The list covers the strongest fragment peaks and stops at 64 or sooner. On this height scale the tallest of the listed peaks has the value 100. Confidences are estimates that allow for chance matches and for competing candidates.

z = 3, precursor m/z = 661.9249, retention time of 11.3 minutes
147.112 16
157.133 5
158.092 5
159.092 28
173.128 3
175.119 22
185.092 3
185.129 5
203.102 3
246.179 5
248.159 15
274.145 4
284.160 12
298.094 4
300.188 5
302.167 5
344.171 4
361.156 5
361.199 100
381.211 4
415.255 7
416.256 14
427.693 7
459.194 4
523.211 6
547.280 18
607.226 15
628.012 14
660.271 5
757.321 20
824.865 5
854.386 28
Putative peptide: NC(+57.02)HC(+57.02)EDGWAPPHC(+57.02)DTK - 0.90
Elemental formula: C80H114N26O28S3
Precursor error: +3.6 ppm
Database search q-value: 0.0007
From protein: Disintegrin and metalloproteinase domain-containing protein 9 (Adam9, Q61072)
Protein positions: 661-676
Measured neutral mass: 1982.753 Da
Annotation: y1 at 147.112, y2 at 248.159, y4 at 523.211, y5 at 660.271, y6 at 757.321, y7 at 854.386, y7++ at 427.693, int. PPHC(+57.02)D at 607.226, Imm-W at 159.092

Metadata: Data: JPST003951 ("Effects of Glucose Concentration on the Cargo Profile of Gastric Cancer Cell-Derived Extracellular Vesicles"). The sample material stems from Mus musculus. Proteolysis: trypsin. The instrument in this experiment was Q Exactive.